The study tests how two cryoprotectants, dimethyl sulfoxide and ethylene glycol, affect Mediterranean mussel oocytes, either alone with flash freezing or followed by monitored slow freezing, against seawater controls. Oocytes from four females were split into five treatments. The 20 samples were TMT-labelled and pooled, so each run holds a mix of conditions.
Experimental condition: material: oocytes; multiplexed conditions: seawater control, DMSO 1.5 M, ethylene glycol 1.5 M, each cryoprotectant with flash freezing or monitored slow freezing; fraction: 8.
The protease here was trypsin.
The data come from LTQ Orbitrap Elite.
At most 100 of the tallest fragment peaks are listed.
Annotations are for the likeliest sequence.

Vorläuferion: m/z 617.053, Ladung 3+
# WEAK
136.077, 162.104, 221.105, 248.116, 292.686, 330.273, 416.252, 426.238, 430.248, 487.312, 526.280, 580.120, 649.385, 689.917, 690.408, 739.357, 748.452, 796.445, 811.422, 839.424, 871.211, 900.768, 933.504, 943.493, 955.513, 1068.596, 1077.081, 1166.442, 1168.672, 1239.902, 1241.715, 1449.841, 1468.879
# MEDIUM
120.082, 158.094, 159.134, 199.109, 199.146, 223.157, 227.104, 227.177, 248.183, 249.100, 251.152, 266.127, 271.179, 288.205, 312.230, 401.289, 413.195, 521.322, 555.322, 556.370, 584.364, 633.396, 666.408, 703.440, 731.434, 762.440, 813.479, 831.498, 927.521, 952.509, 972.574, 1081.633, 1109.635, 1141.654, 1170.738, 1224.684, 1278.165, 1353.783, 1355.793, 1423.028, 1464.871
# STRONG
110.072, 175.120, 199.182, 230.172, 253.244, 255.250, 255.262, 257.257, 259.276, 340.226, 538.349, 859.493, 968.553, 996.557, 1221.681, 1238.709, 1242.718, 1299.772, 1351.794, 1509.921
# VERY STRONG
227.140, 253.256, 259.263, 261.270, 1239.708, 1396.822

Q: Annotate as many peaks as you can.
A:
immonium H 110.072
immonium F 120.082
y1-17 158.094
y1 175.120
a2 199.146
b2 227.140
tag ion 230.172
y2-17 271.179
y2 288.205
a3 312.230
b3 340.226
y3 401.289
int(FQH) 413.195
y4-17 521.322
int(FQHI) 526.280
y4 538.349
int(PEK[+229.1629]) 584.364
int(K[+229.1629]FQ) 633.396
y5-17 649.385
y5 666.408
y9-18^2+ 689.917
y9-17^2+ 690.408
int(PEK[+229.1629]F) 731.434
int(EK[+229.1629]FQ) 762.440
y6-17 796.445
y6 813.479
int(PEK[+229.1629]FQ) 859.493
int(PEK[+229.1629]FQH) 996.557
y7 1170.738
y8 1299.772
y10 1509.921

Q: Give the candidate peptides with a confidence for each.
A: [+42.0106]-ALILPEK[+229.1629]FQHILR (confidence 99%)

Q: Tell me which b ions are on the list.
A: b2 and b3.

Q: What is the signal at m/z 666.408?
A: The peak at m/z 666.408 comes from y5, that is, the last 5 residues (QHILR), charge 1+.

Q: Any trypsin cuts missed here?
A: 1 missed: after K7.

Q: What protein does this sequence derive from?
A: Small ribosomal subunit protein uS13 (MGAL_10B015393, A0A8B6G0N3), residues 2 to 14.